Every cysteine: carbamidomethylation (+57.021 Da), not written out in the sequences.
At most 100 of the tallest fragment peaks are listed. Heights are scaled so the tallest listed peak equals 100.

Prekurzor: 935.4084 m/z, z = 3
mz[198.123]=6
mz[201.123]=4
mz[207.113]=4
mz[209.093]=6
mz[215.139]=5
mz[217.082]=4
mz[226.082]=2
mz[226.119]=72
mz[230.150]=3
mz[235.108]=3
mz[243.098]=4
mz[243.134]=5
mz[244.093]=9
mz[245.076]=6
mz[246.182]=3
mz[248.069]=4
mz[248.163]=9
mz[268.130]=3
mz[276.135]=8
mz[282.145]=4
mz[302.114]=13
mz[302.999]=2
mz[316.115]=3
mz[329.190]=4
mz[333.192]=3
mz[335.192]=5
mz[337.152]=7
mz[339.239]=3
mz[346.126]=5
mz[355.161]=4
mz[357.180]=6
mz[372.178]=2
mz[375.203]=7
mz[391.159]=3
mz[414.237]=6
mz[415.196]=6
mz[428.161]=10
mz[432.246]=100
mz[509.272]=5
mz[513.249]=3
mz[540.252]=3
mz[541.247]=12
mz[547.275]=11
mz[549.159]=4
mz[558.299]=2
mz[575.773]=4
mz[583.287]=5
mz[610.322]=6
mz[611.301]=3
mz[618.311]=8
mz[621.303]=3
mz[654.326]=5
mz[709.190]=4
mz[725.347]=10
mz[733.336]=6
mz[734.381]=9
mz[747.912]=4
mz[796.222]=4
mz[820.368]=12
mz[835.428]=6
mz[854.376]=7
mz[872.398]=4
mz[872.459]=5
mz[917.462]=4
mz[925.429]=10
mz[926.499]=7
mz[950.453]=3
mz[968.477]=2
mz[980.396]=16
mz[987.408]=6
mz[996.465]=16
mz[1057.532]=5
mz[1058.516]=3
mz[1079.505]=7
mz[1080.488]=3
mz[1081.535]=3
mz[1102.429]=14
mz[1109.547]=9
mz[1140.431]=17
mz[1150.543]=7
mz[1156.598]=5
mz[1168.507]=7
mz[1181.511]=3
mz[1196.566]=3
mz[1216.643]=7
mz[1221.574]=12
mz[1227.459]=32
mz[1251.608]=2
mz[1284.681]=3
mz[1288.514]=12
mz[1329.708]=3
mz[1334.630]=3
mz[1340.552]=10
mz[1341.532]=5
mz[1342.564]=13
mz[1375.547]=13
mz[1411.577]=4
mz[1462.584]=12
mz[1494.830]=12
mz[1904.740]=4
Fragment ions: {"y2+": 248.163, "y3+": 335.192, "y4+": 432.246, "y5+": 547.275, "y6+": 618.311, "y7+": 733.336, "y8+": 820.368, "y9+": 980.396, "y10+": 1140.431, "y11+": 1227.459, "y12+": 1340.552, "y13+": 1411.577, "y23++": 1168.507, "y25+++": 854.376, "b2+": 244.093, "y2-H2O+": 230.150, "y4-H2O+": 414.237, "b2-H2O+": 226.082, "int(PPS)": 282.145, "int(DEA)": 316.115, "int(EPQ-H2O)": 337.152, "int(TDE)": 346.126, "int(EPQ)": 355.161, "int(PPSGGL)": 509.272}
Peptide call: [Carbamyl]-AEPQPPSGGLTDEAALSCCSDADPSTK (0.99)
PTMs: carbamylation on the N-terminus
Chemical formula: C112H178N32O48S2
Calculated mass: 2803.1913 Da
Matched intensity: 37%
Cleavages seen: 14 of 26
Protein: Lactoylglutathione lyase (GLO1, Q04760)
Position in protein: 2-28
Observed mass: 2803.203 Da
Order taken from the database: A1-E2, P3-Q4, P5-A14, T26-K27

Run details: The sample analysed here came from Homo sapiens. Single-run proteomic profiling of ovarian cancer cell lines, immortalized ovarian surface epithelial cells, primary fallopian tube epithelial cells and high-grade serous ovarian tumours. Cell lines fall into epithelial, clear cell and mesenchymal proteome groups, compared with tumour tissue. Conditions of this sample: material: cell line; strain: COV318. The digestion used trypsin. Fragmentation used: HCD.